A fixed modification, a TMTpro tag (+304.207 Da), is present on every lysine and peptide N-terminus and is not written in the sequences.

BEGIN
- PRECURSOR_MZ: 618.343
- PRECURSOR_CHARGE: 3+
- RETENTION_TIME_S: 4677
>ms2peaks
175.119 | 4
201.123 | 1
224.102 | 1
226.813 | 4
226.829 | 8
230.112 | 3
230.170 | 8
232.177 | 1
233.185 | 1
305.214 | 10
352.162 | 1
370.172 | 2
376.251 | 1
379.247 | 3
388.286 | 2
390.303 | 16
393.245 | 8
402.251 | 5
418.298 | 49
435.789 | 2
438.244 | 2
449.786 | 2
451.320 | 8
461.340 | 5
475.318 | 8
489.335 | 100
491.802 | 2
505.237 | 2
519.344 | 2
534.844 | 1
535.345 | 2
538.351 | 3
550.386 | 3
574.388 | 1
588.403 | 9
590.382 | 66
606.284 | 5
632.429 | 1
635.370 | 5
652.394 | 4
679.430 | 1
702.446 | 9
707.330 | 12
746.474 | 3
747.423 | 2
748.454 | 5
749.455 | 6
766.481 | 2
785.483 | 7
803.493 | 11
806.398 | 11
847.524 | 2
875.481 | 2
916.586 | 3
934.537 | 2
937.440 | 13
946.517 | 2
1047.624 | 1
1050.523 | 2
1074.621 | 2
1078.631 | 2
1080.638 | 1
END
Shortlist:
* LGLNTLMVTTNTDR - near certain
Monoisotopic mass: 1852.0049 Da | Protein: tRNA uridine 5-carboxymethylaminomethyl modification enzyme MnmG (mnmG, Q6MGL6) | Position in protein: 27-40 | Taxon: Bdellovibrio bacteriovorus | Residues the ladder does not order: N11-D13
Identified fragments: 175.119 -> y1, 305.214 -> tag ion, 390.303 -> a1, 418.298 -> b1, 475.318 -> b2, 505.237 -> y4, 588.403 -> b3, 606.284 -> y5, 702.446 -> b4, 707.330 -> y6, 785.483 -> b5-H2O, 803.493 -> b5, 806.398 -> y7, 937.440 -> y8, 1047.624 -> b7, 1050.523 -> y9

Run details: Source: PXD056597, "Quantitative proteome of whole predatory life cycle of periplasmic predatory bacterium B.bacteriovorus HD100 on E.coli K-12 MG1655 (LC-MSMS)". The sample was obtained from Bdellovibrio bacteriovorus HD100. Sample conditions: strain: HD100 and K-12 MG1655; material: cell pellet; genotype: wild type; medium: Ca/HEPES buffer. The protease used was trypsin. Instrument used: Orbitrap Fusion Lumos.